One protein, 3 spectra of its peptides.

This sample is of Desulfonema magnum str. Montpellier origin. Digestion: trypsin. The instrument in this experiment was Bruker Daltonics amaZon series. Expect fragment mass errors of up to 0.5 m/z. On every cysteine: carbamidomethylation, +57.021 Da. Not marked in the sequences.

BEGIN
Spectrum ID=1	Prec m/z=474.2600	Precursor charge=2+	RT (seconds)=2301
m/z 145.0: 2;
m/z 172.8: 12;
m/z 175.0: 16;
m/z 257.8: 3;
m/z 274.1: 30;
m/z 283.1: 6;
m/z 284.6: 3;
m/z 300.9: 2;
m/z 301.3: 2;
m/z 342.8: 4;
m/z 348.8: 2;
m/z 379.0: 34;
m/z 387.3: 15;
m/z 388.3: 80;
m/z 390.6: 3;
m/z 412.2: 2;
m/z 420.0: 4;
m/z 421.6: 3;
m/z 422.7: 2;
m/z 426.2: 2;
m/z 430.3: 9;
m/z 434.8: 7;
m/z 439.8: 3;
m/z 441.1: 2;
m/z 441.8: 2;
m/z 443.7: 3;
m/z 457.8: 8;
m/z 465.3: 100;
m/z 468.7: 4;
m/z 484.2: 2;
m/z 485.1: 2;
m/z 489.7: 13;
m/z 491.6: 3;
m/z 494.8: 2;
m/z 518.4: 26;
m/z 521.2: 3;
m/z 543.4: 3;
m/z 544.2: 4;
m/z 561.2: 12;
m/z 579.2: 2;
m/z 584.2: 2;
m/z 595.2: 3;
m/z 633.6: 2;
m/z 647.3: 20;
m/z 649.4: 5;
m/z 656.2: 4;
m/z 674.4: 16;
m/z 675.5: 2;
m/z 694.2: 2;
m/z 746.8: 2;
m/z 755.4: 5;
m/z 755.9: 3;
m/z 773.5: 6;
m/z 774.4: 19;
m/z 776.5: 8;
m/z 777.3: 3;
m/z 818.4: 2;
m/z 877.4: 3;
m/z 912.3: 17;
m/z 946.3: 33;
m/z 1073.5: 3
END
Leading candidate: ATQEMIVR [0.99]
Interpreted peaks: prec-H2O++ = 465.3, y6++ = 388.3, y2 = 274.1, y4 = 518.4, y5 = 647.3, b6 = 674.4, y1 = 175.0, y3 = 387.3, b2 = 172.8, b5 = 561.2, b4 = 430.3, b3-H2O = 283.1, b7 = 773.5, b7-H2O = 755.4, b6-H2O = 656.2, b5-NH3 = 544.2, b5-H2O = 543.4, a2 = 145.0, b3 = 301.3, b6 isotope = 675.5, b4-H2O = 412.2

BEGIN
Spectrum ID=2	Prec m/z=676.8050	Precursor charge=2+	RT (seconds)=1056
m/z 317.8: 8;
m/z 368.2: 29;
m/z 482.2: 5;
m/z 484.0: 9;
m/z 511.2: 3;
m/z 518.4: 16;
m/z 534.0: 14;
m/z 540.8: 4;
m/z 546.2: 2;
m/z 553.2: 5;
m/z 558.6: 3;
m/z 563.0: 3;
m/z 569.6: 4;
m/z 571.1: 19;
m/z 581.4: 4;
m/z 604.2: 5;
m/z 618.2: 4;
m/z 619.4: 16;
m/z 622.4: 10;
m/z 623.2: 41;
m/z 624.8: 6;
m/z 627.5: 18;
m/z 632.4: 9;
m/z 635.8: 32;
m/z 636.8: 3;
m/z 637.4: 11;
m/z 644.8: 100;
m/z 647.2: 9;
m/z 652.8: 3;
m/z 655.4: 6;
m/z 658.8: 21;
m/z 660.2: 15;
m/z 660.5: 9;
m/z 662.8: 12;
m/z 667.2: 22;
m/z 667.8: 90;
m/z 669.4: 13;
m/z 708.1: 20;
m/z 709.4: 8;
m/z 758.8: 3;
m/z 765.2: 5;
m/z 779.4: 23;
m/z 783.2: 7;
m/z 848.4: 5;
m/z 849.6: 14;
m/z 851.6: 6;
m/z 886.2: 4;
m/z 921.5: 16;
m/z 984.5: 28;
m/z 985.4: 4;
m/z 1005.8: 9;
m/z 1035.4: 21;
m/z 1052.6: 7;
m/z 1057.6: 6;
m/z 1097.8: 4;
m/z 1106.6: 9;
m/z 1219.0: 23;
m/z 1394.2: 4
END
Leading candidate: M(ox)VAGGAAAHSDHGR [0.99]
Interpreted peaks: prec-H2O++ = 667.8, b11 = 984.5, y7 = 779.4, y11 = 1035.4, y6 = 708.1, y5 = 571.1, y11++ = 518.4, y9 = 921.5, y4 = 484.0, y12 = 1106.6, y5-H2O = 553.2, b11 isotope = 985.4, a7 = 546.2

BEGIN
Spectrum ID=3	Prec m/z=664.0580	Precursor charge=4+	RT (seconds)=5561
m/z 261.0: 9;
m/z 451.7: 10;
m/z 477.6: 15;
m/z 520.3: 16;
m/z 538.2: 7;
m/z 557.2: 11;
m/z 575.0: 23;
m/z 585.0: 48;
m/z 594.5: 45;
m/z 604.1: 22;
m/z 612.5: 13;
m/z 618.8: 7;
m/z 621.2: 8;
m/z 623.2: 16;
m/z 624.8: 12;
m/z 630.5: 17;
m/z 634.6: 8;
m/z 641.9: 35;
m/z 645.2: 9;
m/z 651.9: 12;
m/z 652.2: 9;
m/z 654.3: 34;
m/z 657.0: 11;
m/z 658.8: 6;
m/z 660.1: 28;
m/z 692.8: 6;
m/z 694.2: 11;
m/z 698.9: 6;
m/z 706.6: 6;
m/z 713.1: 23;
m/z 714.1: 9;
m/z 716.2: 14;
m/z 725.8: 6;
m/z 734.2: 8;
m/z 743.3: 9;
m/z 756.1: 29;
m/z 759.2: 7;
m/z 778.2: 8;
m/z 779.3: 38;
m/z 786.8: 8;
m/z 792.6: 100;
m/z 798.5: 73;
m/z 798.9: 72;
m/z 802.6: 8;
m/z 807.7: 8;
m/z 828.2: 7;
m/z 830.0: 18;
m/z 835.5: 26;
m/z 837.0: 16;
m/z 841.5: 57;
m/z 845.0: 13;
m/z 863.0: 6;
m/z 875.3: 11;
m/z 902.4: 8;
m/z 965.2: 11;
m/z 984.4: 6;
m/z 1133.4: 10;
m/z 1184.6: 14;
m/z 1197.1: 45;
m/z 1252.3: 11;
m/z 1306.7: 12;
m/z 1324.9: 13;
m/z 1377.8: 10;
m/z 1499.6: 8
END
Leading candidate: MEQENVIHIEFDEHHAMEDATK [0.99]
Interpreted peaks: y20+++ = 798.5, y21+++ = 841.5, y10++ or b14+++ = 585.0, y20++ = 1197.1, b19+++ = 779.3, y16+++ = 641.9, b16+++ = 654.3, y15+++ or a5 = 604.1, b15+++ = 630.5, y9++ = 520.3, y14++ = 837.0, y12+++ = 477.6, y12++ = 716.2, b10++ = 612.5, y6 = 694.2, y19++ = 1133.4, y8++ = 451.7, b12++ = 743.3, b2 = 261.0, y8 = 902.4, b13++ = 807.7

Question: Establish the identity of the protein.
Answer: Carbon monoxide dehydrogenase (cdhA1, A0A975BHE3).

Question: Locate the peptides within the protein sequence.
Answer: ATQEMIVR (26-33), MVAGGAAAHSDHGR (103-116), MEQENVIHIEFDEHHAMEDATK (386-407).

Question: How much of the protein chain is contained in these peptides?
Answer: 44 of 675 residues, which is 7%.